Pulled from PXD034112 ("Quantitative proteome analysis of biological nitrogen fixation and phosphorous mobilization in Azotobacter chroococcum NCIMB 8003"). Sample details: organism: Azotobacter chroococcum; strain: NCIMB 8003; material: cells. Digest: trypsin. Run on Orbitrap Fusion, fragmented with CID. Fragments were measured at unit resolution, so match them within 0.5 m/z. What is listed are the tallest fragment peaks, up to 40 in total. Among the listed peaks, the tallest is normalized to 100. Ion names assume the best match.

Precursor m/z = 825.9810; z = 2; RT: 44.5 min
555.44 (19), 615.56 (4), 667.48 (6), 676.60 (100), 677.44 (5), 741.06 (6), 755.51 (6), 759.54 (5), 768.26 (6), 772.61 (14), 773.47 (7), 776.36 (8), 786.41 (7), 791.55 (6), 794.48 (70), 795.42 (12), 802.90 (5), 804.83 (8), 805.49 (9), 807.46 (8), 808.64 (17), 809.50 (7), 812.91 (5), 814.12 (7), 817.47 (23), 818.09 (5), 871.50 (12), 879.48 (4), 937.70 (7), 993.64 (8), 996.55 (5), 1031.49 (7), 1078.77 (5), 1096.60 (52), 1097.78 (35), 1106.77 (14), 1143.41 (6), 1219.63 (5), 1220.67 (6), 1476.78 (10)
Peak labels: 772.61 (y7), 871.50 (y8 +V), 1096.60 (y10 +PQ), 676.60 (y12 2+ +VR), 741.06 (y13 2+ +E), 555.44 (b5), 879.48 (b8 +PQV), 993.64 (b10 +GG), 1106.77 (b11 +I), 1219.63 (b12 +L), 1476.78 (b14 +QE), 755.51 (y7-NH3), 773.47 (y7 isotope), 1097.78 (y10 isotope)
Match: VAEVRPQVGGILQER
Confidence: almost certain, 99%
Chemical formula: C71H123N23O22 | Error: +15.8 ppm | Explained intensity: 53% | Cleavages seen: 9 of 14